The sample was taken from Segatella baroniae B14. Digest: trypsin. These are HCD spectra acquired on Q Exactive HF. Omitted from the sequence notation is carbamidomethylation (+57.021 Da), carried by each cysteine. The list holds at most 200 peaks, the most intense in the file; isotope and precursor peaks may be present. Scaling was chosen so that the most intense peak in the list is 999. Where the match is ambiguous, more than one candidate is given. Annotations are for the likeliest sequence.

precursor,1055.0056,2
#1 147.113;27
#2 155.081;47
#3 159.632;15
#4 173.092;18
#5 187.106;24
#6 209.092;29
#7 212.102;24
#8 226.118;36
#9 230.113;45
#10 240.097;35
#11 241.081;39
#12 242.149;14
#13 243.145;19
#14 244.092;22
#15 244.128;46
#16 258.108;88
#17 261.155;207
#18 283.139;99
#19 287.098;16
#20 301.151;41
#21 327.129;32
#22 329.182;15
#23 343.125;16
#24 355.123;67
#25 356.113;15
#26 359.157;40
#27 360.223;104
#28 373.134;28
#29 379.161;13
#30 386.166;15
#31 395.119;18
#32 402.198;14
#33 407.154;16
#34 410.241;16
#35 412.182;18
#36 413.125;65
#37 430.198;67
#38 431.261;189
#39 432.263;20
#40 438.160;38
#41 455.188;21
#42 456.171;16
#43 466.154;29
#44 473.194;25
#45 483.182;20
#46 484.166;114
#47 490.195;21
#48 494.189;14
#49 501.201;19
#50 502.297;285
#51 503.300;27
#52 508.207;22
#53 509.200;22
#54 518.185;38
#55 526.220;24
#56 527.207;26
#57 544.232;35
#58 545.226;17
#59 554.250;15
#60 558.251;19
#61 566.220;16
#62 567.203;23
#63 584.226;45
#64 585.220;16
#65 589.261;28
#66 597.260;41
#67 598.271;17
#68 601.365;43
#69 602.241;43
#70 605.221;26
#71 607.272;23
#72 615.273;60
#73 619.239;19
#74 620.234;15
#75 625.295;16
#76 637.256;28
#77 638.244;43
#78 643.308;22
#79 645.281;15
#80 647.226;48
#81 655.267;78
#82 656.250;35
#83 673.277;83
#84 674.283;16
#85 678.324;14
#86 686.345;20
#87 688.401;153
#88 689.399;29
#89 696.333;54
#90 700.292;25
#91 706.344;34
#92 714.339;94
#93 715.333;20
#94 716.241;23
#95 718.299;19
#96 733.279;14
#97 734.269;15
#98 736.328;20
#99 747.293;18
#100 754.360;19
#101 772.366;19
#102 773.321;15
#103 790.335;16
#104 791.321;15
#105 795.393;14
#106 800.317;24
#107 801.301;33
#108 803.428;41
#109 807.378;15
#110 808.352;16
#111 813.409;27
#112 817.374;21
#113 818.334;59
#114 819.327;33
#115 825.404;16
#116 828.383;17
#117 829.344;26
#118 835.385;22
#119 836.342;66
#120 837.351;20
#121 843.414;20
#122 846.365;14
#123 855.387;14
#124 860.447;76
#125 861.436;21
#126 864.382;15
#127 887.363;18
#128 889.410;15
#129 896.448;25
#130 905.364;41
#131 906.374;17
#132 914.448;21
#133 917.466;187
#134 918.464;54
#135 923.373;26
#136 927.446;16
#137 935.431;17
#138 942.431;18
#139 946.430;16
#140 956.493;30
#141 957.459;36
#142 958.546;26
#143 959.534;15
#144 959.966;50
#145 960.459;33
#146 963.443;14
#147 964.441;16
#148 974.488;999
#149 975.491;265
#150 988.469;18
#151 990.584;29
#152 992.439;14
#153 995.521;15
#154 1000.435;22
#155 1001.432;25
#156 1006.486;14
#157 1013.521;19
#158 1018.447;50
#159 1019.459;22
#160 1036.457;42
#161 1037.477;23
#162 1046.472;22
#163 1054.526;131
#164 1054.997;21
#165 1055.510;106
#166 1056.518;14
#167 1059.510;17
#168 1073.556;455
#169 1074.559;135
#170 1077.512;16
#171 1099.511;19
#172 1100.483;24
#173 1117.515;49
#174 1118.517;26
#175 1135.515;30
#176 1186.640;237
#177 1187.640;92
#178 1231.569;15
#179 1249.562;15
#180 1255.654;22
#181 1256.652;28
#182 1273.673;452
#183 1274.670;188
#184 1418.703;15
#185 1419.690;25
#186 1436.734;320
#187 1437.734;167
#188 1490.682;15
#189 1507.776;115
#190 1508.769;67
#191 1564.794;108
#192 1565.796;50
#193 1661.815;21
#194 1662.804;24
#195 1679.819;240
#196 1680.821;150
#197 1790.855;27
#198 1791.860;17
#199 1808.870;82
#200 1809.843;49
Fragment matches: 147.113 = y1; 261.155 = y2; 360.223 = y3; 431.261 = y4; 502.297 = y5; 601.365 = y6; 688.401 = y7; 803.428 = y8; 860.447 = y9; 917.466 = y10; 974.488 = y11; 1073.556 = y12; 1186.640 = y13; 1273.673 = y14; 1436.734 = y15; 1507.776 = y16; 1564.794 = y17; 1679.819 = y18; 1808.870 = y19; 173.092 = b2; 301.151 = b3; 602.241 = b6; 673.277 = b7; 836.342 = b8; 923.373 = b9; 1036.457 = b10; 1135.515 = b11; 1249.562 = b13; 243.145 = y2-H2O; 244.128 = y2-NH3; 843.414 = y9-NH3; 957.459 = y11-NH3; 1255.654 = y14-H2O; 1256.652 = y14-NH3; 1661.815 = y18-H2O; 1662.804 = y18-NH3; 1790.855 = y19-H2O; 959.966 = y20-H2O(2+); 155.081 = b2-H2O; 283.139 = b3-H2O; 412.182 = b4-H2O; 527.207 = b5-H2O; 584.226 = b6-H2O; 585.220 = b6-NH3; 655.267 = b7-H2O; 656.250 = b7-NH3; 818.334 = b8-H2O; 905.364 = b9-H2O; 1018.447 = b10-H2O; 1117.515 = b11-H2O; 645.281 = a7; 187.106 = internal SV; 212.102 = internal TQ-H2O; 230.113 = internal TQ; 240.097 = internal QE-H2O; 242.149 = internal VAA; 244.092 = internal N[+0.9840]GA; 258.108 = internal QE; 287.098 = internal GGGD; 329.182 = internal SVAA; 355.123 = internal QEN[+0.9840]-H2O; 359.157 = internal TQE; 373.134 = internal QEN[+0.9840]; 379.161 = internal GAYS; 407.154 = internal N[+0.9840]GAY; 432.263 = y4 isotope; 503.300 = y5 isotope; 674.283 = b7 isotope; 689.399 = y7 isotope; 837.351 = b8 isotope; 906.374 = b9-H2O isotope; 918.464 = y10 isotope; 960.459 = y20-H2O(2+) isotope; 975.491 = y11 isotope; 1019.459 = b10-H2O isotope; 1074.559 = y12 isotope; 1118.517 = b11-H2O isotope; 1187.640 = y13 isotope; 1274.670 = y14 isotope; 1437.734 = y15 isotope; 1508.769 = y16 isotope; 1565.796 = y17 isotope; 1680.821 = y18 isotope; 1791.860 = y19-H2O isotope
Top hit: ATQEN[+0.9840]GAYSLVGGGDSVAAVNK
Probability: 95%
Mods: deamidation on N5; Explained intensity: 71%; Cleavages seen: 20 of 21; Measured neutral mass: 2107.997 Da; Residues the ladder does not order: A1-T2